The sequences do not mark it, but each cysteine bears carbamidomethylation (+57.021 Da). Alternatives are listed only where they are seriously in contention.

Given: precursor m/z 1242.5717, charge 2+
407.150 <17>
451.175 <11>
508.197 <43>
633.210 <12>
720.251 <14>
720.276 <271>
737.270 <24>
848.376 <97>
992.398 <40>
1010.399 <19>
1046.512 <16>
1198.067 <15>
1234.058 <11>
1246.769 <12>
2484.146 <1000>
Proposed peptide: NEYTNDSSVVLTDVVKPGDTMEA
Estimated confidence: 90%
Elemental formula: C104H166N26O42S; Theoretical neutral mass: 2483.1374 Da; Neutral mass: 2483.129 Da
Matched peaks:
ion	m/z
b3	407.150
y4	451.175
b4	508.197
b6-NH3	720.251
y7	720.276
b6	737.270
y8	848.376
b9-H2O	992.398
b9	1010.399
y10	1046.512
b22 2+	1198.067
precursor-NH3 2+	1234.058

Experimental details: The peptides come from proteins digested with trypsin.